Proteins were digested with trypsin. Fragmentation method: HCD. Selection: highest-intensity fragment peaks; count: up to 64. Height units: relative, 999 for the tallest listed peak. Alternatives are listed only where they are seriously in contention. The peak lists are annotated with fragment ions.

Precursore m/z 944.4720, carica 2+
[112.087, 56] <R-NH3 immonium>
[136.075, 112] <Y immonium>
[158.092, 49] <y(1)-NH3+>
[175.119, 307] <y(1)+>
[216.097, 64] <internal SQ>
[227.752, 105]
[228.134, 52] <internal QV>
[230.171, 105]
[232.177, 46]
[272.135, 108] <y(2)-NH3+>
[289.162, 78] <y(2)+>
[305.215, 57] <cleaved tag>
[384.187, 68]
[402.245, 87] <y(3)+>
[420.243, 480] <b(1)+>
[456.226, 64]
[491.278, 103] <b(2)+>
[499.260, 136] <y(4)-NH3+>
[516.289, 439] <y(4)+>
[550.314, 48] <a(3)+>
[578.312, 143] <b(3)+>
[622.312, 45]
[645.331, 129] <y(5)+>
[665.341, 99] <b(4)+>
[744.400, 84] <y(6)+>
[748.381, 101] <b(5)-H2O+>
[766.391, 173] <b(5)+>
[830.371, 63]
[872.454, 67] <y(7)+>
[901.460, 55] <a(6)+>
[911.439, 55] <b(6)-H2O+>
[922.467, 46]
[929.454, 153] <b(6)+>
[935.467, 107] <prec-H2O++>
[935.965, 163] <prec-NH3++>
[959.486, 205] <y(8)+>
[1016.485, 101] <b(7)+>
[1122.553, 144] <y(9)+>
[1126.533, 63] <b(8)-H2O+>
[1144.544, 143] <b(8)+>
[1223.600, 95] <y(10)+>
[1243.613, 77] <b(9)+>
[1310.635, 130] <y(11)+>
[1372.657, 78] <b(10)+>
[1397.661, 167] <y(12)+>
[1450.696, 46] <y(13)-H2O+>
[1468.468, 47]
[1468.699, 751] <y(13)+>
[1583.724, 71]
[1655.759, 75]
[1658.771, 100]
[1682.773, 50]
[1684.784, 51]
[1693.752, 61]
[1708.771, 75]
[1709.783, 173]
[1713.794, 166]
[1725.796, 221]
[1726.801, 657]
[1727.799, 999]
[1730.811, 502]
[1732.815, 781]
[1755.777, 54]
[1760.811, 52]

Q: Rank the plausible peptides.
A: [TMTpro]-DASSTYSQVENLNR [0.99]

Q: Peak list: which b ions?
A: b1, b2, b3, b4, b5, b6, b7, b8, b9 and b10.

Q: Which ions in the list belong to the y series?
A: y1, y2, y3, y4, y5, y6, y7, y8, y9, y10, y11, y12 and y13.